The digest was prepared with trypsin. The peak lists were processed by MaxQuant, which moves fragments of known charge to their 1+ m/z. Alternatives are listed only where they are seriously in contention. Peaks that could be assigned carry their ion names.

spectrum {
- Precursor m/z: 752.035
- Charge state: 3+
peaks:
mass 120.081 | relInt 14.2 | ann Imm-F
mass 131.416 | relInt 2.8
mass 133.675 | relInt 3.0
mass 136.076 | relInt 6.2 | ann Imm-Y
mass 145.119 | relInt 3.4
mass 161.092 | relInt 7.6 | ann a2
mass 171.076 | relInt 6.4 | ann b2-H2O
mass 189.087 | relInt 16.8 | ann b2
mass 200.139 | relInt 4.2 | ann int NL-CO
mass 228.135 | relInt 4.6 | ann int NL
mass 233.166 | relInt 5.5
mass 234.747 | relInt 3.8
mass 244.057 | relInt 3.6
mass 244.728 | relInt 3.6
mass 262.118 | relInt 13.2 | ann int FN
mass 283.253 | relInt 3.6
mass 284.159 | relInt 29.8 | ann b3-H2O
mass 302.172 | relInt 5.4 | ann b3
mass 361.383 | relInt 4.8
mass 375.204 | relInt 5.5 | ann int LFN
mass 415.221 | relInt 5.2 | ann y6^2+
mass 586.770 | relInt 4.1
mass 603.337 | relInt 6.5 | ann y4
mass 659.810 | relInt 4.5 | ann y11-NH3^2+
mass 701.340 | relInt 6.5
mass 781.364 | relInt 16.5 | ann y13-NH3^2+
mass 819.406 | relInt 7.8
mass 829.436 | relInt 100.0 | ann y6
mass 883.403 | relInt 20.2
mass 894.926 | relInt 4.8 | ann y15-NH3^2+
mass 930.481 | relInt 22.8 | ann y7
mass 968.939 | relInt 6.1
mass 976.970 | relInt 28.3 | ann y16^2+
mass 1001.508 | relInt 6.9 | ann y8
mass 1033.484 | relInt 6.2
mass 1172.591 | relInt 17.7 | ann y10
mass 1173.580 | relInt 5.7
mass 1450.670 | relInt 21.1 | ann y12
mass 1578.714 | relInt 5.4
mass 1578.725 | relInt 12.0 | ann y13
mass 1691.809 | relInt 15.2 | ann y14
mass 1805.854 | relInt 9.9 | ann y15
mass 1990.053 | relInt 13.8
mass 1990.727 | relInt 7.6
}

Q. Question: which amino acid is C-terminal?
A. Lysine [K].

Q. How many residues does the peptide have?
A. Number of residues: 19.

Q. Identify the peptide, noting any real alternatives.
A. STLFNLQDYGNATPEYHRK
Match probability: 0.99

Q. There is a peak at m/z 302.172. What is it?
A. The ion at m/z 302.172 is b3, corresponding to the first 3 residues (STL), charge 1+.